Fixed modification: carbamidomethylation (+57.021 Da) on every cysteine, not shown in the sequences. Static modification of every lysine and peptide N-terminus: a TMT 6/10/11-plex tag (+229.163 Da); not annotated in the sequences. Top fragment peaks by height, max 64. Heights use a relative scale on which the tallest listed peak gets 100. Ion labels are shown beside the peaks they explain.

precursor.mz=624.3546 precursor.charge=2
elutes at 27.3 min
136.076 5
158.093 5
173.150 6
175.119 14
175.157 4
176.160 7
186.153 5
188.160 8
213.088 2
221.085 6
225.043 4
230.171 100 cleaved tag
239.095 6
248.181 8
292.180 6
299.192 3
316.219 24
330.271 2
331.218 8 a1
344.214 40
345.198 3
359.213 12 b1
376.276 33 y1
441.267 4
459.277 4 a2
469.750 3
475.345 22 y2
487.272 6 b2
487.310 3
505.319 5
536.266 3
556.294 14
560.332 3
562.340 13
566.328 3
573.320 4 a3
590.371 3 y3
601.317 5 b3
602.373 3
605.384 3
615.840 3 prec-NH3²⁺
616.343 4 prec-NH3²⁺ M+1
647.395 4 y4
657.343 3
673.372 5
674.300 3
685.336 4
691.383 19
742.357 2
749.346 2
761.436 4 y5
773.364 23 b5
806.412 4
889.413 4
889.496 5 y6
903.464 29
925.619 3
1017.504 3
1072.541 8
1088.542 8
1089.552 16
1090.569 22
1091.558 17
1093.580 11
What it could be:
1. EQNGDVK - 0.99
Monoisotopic mass: 1246.6923 Da | Precursor mass error: +1.9 ppm | Explained intensity: 39% | Cleavages seen: 6 of 6 | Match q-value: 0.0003 | Observed mass: 1246.695 Da

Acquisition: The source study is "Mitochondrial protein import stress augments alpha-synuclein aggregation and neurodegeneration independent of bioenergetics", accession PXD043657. The analysed material came from Mus musculus. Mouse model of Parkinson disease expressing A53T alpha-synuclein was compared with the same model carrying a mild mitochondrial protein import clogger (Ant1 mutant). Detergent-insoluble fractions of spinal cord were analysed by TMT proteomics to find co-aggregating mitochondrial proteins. Sample details: material: spinal cord, Triton X-100 insoluble fraction; extract: 0.5% Triton X-100 insoluble fraction. The peptides come from proteins digested with trypsin. Instrument | Orbitrap Fusion Lumos.